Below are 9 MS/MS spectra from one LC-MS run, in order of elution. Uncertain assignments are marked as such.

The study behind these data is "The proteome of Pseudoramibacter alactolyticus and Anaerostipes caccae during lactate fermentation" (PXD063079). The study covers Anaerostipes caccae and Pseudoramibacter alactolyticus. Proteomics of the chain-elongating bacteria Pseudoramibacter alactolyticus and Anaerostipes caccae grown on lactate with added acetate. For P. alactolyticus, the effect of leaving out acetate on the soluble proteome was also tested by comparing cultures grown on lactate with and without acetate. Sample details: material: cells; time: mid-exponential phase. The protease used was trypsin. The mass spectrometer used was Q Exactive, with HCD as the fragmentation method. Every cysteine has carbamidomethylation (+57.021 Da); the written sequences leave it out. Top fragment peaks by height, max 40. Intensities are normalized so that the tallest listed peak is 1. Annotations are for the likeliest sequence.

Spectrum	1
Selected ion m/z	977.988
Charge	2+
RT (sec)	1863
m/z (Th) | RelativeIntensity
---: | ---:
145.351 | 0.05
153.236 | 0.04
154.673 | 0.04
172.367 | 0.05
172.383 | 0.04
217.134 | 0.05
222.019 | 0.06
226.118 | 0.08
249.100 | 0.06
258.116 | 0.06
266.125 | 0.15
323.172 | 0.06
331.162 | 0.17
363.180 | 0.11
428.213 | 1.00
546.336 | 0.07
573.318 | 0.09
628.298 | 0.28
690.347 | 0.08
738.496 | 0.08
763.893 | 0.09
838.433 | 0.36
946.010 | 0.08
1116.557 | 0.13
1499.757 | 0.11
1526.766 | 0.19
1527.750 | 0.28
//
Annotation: nothing assigned
Best candidate: unknown

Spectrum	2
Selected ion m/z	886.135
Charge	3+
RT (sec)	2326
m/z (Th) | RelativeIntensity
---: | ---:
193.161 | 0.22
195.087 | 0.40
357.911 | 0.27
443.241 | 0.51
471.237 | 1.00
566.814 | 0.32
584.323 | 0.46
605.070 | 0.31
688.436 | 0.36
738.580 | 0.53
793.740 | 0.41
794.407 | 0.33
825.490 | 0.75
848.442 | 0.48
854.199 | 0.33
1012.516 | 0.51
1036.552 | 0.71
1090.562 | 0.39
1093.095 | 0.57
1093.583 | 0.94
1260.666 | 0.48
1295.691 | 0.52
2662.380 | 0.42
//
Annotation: 688.44 is y7; 825.49 is y8 +H; 1036.55 is y20++; 1093.10 is y21++ +I; 471.24 is b4; 584.32 is b5 +I; 794.41 is b15++; 443.24 is a4
Best candidate: LYGHITDGEGFVANLKDHGVSIGKK with an M+1 precursor
Estimated confidence: tentative

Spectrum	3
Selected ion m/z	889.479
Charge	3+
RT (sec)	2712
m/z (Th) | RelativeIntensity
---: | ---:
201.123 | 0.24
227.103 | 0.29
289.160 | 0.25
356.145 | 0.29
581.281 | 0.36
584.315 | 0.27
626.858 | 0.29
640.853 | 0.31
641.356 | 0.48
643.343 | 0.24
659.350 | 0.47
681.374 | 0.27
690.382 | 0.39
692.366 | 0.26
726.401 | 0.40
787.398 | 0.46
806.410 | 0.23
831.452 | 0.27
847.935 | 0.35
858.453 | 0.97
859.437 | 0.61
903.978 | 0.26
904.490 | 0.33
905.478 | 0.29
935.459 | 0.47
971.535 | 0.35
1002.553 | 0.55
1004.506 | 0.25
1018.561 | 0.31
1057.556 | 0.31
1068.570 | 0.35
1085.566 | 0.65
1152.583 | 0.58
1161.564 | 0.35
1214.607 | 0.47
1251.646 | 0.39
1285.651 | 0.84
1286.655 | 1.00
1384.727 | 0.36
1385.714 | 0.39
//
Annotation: 289.16 is y2 +NR; 659.35 is y5 +QLE; 787.40 is y6 +Q; 858.45 is y7 +A; 971.54 is y8 +I; 1085.57 is y9 +N; 1214.61 is y10 +E; 1285.65 is y11 +A; 1384.73 is y12 +V; 584.32 is b10++; 640.85 is b11++ +L; 690.38 is b12++ +V; 903.98 is b16++; 681.37 is b12-H2O++; 201.12 is a2; 641.36 is b11++ 13C; 1286.66 is y11 13C
Best candidate: EVKRPDKDAQLVAENIAQQLENR with an M+2 precursor
Estimated confidence: fairly confident
Bond coverage: 10 of 22
Source protein: Small ribosomal subunit protein uS3 (rpsC, B0MGU3)
Species: Anaerostipes caccae

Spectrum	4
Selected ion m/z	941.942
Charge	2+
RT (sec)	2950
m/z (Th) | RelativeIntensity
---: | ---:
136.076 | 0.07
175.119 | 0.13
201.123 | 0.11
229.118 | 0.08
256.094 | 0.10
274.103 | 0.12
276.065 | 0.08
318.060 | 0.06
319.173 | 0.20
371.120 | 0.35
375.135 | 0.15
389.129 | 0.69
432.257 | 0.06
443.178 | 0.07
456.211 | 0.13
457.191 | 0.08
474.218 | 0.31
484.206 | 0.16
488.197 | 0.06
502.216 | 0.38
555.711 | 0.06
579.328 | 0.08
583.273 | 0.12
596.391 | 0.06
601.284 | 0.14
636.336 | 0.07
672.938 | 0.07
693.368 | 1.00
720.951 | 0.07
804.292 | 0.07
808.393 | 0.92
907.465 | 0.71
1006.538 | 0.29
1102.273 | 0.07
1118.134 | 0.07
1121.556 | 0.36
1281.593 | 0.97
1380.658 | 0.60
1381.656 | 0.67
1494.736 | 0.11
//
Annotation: 175.12 is y1 +R; 319.17 is y3 +GS; 432.26 is y4 +L; 579.33 is y5 +F; 693.37 is y7 +GG; 808.39 is y8 +N(+0.98); 907.47 is y9 +V; 1006.54 is y10 +V; 1121.56 is y11 +D; 1281.59 is y12 +C; 1380.66 is y13 +V; 274.10 is b3 +DGT; 389.13 is b4 +D; 502.22 is b5 +I; 601.28 is b6 +V; 256.09 is b3-H2O; 371.12 is b4-H2O; 484.21 is b5-H2O; 583.27 is b6-H2O; 474.22 is a5; 201.12 is internal DI-CO; 229.12 is internal DI; 276.07 is internal CD; 375.14 is internal VCD; 1381.66 is y13 13C
Best candidate: DGTDIVCDVVN(+0.98)GGFLGSR with an M+1 precursor
Estimated confidence: fairly confident
Bond coverage: 13 of 17
Source protein: Pyruvate kinase (pyk, B0M9Z8)
Species: Anaerostipes caccae

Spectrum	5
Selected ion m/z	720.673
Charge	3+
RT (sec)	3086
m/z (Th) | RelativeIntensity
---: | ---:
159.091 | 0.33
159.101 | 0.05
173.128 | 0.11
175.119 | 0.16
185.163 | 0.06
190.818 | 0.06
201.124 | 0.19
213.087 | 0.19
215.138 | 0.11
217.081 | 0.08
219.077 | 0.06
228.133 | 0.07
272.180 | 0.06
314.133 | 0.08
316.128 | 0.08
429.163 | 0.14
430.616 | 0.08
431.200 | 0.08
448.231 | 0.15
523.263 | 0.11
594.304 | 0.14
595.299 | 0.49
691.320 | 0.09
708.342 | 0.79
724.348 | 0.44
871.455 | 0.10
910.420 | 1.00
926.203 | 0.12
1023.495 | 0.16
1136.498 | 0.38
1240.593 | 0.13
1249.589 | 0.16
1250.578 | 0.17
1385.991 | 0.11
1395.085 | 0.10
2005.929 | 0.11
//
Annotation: 175.12 is y1 +R; 448.23 is y3 +WS; 595.30 is y4 +F; 724.35 is y5 +E; 910.42 is y6 +W; 523.26 is b6; 594.30 is b7 +A; 708.34 is b8 +N; 1136.50 is b12; 1249.59 is b13 +I; 431.20 is y3-NH3; 691.32 is b8-NH3; 213.09 is internal PD; 217.08 is internal DT; 314.13 is internal PDT; 316.13 is internal WE; 429.16 is internal PDTD; 159.09 is imm. W
Best candidate: AVSHGAANPDTDIWEFWSR with an M+1 precursor
Estimated confidence: confident
Bond coverage: 9 of 18
Source protein: Alcohol dehydrogenase, iron-dependent (ANACAC_01728, B0MDT5)
Species: Anaerostipes caccae

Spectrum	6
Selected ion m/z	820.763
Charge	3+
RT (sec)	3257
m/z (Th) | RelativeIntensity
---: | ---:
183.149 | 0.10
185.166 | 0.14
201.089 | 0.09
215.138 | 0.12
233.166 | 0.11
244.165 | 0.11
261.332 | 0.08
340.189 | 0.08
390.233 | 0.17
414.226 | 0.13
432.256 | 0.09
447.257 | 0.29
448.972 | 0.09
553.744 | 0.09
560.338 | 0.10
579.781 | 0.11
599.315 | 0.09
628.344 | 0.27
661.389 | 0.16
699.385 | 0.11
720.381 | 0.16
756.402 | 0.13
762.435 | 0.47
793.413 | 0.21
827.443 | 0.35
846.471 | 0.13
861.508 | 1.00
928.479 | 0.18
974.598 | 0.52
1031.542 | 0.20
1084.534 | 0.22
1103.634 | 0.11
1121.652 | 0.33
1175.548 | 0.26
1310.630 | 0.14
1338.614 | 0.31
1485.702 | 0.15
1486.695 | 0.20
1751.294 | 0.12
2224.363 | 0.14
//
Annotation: 390.23 is y4; 447.26 is y5 +G; 560.34 is y6 +L; 661.39 is y7 +T; 762.44 is y8 +T; 861.51 is y9 +V; 974.60 is y10 +I; 1121.65 is y11 +F; 628.34 is b6; 699.39 is b7 +A; 756.40 is b8 +G; 827.44 is b9 +A; 414.23 is b9++; 928.48 is b10 +T; 1175.55 is b12 +SC; 1338.61 is b13 +Y; 1485.70 is b14 +F; 1103.63 is y11-H2O; 215.14 is internal TL; 1486.70 is b14 13C
Best candidate: SRGVLDAGATSCYFIVTTLGTAAK with an M+1 precursor
Estimated confidence: confident
Bond coverage: 14 of 23
Source protein: phosphoenolpyruvate--glycerone phosphotransferase (dhaL, B0MBE6)
Species: Anaerostipes caccae

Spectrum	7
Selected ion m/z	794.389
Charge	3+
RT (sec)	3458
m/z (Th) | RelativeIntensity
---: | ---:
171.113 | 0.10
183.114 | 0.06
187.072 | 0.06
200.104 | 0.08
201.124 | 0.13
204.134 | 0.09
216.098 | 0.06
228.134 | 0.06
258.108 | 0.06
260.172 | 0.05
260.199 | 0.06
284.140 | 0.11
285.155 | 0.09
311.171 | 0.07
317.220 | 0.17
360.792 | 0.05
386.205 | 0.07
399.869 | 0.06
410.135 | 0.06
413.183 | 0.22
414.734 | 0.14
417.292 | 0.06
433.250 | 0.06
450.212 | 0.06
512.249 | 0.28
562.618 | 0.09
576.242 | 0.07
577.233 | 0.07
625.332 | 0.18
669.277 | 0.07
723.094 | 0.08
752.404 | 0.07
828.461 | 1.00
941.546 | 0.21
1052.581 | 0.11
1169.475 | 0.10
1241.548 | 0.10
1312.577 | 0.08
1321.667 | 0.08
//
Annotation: 204.13 is y2 +GK; 317.22 is y3 +L; 828.46 is y7; 414.73 is y7++; 941.55 is y8 +I; 171.11 is b2 +AV; 285.16 is b3 +N; 386.21 is b4 +T; 1169.48 is b11; 1052.58 is y9-NH3; 187.07 is internal AD; 200.10 is internal AQ; 216.10 is internal NT; 258.11 is internal ADA; 284.14 is internal PW; 410.14 is internal DFM(+15.99); 413.18 is internal PWE; 512.25 is internal PWEV; 625.33 is internal PWEVL
Best candidate: AVNTSDFM(+15.99)TADAAQIPWEVLGK with an M+1 precursor
Estimated confidence: fairly confident
Bond coverage: 8 of 21
Source protein: GMP synthase [glutamine-hydrolyzing] (guaA, B0MFA5)
Species: Anaerostipes caccae

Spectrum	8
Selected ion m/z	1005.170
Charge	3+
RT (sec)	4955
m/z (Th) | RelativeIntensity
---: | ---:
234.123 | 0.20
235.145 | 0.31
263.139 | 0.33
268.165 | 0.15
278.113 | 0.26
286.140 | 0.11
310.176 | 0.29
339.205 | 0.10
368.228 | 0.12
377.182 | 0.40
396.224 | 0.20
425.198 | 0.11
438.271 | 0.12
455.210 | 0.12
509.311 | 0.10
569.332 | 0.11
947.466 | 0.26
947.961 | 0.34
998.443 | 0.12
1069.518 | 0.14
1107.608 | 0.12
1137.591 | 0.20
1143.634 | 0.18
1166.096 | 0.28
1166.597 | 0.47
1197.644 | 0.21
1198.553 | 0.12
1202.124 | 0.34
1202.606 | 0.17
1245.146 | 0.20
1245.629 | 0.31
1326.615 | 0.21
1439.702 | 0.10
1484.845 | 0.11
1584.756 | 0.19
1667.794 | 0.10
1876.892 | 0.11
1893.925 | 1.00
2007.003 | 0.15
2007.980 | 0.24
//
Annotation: 310.18 is y2 +YK; 425.20 is y3 +D; 998.44 is y8; 1198.55 is y10 +EA; 1326.62 is y11 +K; 1439.70 is y12 +L; 1667.79 is y14 +EV; 1893.93 is y16 +PE; 947.47 is y16++; 2007.00 is y17 +L; 1137.59 is y20++ +PAV; 1166.10 is y21++ +G; 1245.15 is y23++ +SA; 263.14 is b2 +VY; 377.18 is b3 +N; 455.21 is y7-H2O++; 1876.89 is y16-NH3; 235.15 is a2; 268.17 is internal PAV; 278.11 is internal YN; 947.96 is y16++ 13C; 1166.60 is y21++ 13C
Best candidate: VYNFSAGPAVLPEEVLKEAAEEMLDYK with an M+1 precursor
Estimated confidence: confident
Bond coverage: 14 of 26
Source protein: Phosphoserine aminotransferase (serC, B0MCE5)
Species: Anaerostipes caccae

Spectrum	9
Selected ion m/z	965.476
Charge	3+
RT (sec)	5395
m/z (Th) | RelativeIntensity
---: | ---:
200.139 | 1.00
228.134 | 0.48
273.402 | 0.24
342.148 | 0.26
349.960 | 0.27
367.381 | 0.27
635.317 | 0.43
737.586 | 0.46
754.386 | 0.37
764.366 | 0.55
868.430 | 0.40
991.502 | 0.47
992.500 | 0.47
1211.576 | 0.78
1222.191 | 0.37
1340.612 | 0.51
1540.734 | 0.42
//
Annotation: 635.32 is y5; 764.37 is y6 +E; 991.50 is y8 +NI; 1211.58 is y10 +GY; 1340.61 is y11 +E; 228.13 is b2 +NL; 868.43 is b8; 200.14 is a2; 992.50 is y8 13C
Best candidate: NLPNMIGQLTSALAEEGYNIENM(+15.99)LNK with an M+1 precursor
Estimated confidence: fairly confident
Bond coverage: 7 of 25
Source protein: D-3-phosphoglycerate dehydrogenase (pdxB, B0MCE6)
Species: Anaerostipes caccae